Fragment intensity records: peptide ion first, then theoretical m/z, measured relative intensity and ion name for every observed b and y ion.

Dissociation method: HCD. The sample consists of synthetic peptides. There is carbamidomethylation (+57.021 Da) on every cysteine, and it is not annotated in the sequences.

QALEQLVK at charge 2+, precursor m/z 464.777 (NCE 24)
```
147.113 [1.000] "y1"
200.103 [0.186] "b2"
244.166 [0.113] "y4++"
246.181 [0.459] "y2"
313.187 [0.172] "b3"
359.265 [0.217] "y3"
365.229 [0.412] "y6++"
400.747 [0.144] "y7++"
487.324 [0.562] "y4"
616.366 [0.758] "y5"
729.451 [0.699] "y6"
```

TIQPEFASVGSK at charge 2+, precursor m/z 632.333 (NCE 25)
```
147.113 [0.054] "y1"
215.139 [0.261] "b2"
234.145 [0.014] "y2"
291.166 [0.063] "y3"
343.198 [0.344] "b3"
390.235 [0.019] "y4"
461.237 [0.123] "y9++"
477.267 [0.092] "y5"
525.267 [0.175] "y10++"
548.304 [0.103] "y6"
695.372 [0.065] "y7"
824.415 [0.041] "y8"
921.468 [1.000] "y9"
1049.526 [0.160] "y10"
```

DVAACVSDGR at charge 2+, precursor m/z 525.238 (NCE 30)
```
175.119 [0.023] "y1"
215.103 [0.724] "b2"
232.140 [0.306] "y2"
286.140 [0.431] "b3"
347.153 [0.247] "y6++"
357.177 [0.115] "b4"
382.671 [0.028] "y7++"
418.190 [0.028] "y8++"
434.199 [0.402] "y4"
517.208 [0.013] "b5"
533.268 [0.442] "y5"
693.298 [0.793] "y6"
764.336 [0.733] "y7"
818.335 [0.008] "b8"
835.373 [1.000] "y8"
```

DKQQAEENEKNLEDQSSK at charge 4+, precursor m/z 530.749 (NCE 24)
```
147.113 [0.056] "y1"
225.121 [0.033] "y4++"
234.145 [0.042] "y2"
244.129 [0.085] "b2"
250.627 [0.059] "b4++"
282.635 [0.027] "y5++"
286.145 [0.215] "b5++"
321.177 [0.107] "y3"
350.667 [0.222] "b6++"
372.188 [0.068] "b3"
403.698 [0.061] "y7++"
415.188 [0.057] "b7++"
431.209 [0.028] "y11+++"
438.869 [0.025] "b11+++"
449.235 [0.122] "y4"
500.246 [0.259] "b4"
524.767 [0.118] "y9++"
540.916 [0.069] "y14+++"
564.262 [0.611] "y5"
571.283 [0.170] "b5"
589.288 [0.071] "y10++"
600.778 [0.069] "b10++"
626.289 [0.036] "y16+++"
646.310 [0.629] "y11++"
657.800 [0.334] "b11++"
693.305 [0.302] "y6"
700.326 [0.149] "b6"
710.831 [1.000] "y12++"
714.342 [0.236] "b12++"
775.352 [0.608] "y13++"
778.863 [0.031] "b13++"
806.389 [0.036] "y7"
810.871 [0.093] "y14++"
829.369 [0.039] "b7"
836.376 [0.036] "b14++"
920.432 [0.062] "y8"
1072.454 [0.036] "b9"
```